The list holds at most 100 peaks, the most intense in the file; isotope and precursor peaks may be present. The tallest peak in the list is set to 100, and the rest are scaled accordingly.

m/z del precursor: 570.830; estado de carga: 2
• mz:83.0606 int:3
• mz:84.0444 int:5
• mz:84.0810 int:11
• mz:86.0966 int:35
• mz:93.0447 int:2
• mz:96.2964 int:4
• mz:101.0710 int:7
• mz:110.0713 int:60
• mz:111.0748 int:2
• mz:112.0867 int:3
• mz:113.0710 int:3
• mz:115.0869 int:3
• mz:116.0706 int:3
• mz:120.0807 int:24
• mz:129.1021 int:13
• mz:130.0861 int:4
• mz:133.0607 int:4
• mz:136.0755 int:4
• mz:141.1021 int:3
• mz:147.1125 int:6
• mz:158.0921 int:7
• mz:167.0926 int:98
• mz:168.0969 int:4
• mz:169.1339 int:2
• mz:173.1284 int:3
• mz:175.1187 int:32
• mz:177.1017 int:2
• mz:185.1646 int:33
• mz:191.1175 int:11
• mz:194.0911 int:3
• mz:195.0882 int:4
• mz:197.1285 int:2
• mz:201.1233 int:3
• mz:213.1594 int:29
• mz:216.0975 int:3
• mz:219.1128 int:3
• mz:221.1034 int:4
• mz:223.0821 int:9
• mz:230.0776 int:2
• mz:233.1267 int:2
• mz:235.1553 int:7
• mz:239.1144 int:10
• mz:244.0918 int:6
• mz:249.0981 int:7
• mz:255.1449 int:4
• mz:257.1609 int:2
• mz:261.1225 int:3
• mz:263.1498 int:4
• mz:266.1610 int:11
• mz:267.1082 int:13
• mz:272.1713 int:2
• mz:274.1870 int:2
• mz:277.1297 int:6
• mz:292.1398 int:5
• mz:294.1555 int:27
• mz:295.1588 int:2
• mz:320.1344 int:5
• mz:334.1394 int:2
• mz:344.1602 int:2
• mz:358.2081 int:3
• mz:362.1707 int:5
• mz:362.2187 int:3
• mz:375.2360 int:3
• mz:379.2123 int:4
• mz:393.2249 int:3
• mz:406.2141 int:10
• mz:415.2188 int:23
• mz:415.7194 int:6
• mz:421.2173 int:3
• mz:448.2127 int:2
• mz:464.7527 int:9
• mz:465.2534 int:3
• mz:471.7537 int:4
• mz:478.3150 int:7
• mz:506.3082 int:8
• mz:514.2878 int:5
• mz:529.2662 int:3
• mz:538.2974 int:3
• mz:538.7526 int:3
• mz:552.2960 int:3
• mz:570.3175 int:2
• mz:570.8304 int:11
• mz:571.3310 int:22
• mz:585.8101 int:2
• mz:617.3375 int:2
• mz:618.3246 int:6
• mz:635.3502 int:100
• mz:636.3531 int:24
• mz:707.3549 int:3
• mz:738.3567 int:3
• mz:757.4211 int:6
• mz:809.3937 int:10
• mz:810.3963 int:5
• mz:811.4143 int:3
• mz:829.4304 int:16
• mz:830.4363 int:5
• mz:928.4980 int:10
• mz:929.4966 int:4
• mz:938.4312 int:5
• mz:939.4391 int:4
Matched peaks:
  86.10 immonium L/I
  110.07 immonium H
  111.07 immonium H iso1
  112.09 immonium R-NH3
  136.08 immonium Y
  158.09 y1-NH3
  173.13 int. TV-CO
  175.12 y1
  185.16 a2
  201.12 int. TV
  213.16 b2
  233.13 int. PY-CO
  257.16 y2-NH3
  261.12 int. PY
  266.16 int. VH[Carbamidomethyl]-CO
  274.19 y2
  292.14 int. H[Carbamidomethyl]P
  294.16 int. VH[Carbamidomethyl]
  295.16 int. VH[Carbamidomethyl] iso1
  344.16 int. PYT-H2O
  358.21 y3-NH3
  362.17 int. PYT
  375.24 y3
  393.22 int. VVH[Carbamidomethyl]
  406.21 y6-H2O^2+
  415.22 y6^2+
  415.72 y6^2+ iso1
  464.75 y7^2+
  465.25 y7^2+ iso1
  478.32 a4
  506.31 b4
  514.29 y8^2+
  538.30 y4
  570.83 parent^2+
  617.34 y5-H2O
  618.32 y5-NH3
  635.35 y5
  636.35 y5 iso1
  811.41 y6-H2O
  829.43 y6
  830.44 y6 iso1
  928.50 y7
  929.50 y7 iso1
Top hit: LVVH[Carbamidomethyl]PYTVR
Estimated probability: 0.90
PTMs: carbamidomethylation on H4
Elemental formula: C53H85N15O13
Bonds covered: 8 of 8
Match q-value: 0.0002
From protein: Glycerophosphodiester phosphodiesterase, periplasmic (glpQ, P09394)
Location: 308-316
Organism: Escherichia coli
Precursor neutral mass: 1139.645 Da
Residues the ladder does not order: none

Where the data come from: Origin (species): Escherichia coli. Enzyme used for proteolysis: trypsin. The instrument in this experiment was Q Exactive; ions were fragmented by HCD.